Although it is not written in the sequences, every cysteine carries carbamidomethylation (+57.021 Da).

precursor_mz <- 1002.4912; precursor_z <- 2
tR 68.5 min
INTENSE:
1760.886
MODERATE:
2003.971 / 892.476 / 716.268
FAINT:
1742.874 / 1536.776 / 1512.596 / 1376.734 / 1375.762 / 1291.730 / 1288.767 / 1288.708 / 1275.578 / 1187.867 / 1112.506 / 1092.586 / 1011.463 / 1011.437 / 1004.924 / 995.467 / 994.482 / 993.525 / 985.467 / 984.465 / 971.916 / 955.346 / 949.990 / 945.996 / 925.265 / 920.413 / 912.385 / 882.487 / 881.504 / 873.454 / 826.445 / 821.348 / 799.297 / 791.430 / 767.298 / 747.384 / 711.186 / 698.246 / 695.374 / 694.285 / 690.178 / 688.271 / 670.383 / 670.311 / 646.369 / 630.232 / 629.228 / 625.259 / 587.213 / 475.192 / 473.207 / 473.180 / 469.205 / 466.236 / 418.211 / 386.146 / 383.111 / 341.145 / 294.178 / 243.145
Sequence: DQPQCSPVVTTPDTAIFK, 99%
Modifications: only the fixed ones; Calculated monoisotopic mass: 2002.9670 Da; Precursor mass error: +0.4 ppm; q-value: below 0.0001; From protein: Zona pellucida sperm-binding protein 4-like (LOC116065541, A0A8D0A457); Observed mass: 2002.968 Da; Residues the ladder does not order: D1-Q2, P7-V8, P12-I16, F17-K18
Ions assigned:
294.178  y(2)
791.430  y(7)
892.476  y(8)
993.525  y(9)
1092.586  y(10)
1288.708  y(12)
1375.762  y(13)
1760.886  y(16)
341.145  b(3)
469.205  b(4)
629.228  b(5)
716.268  b(6)
912.385  b(8)
1011.463  b(9)
1112.506  b(10)
1742.874  y(16)-H2O
698.246  b(6)-H2O
688.271  a(6)
2003.971  precursor
386.146  internal PQC
473.180  internal PQCS

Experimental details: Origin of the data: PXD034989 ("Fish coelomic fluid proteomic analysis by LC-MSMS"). The enzyme used for digestion was trypsin. The experiment used timsTOF Pro as its mass spectrometer.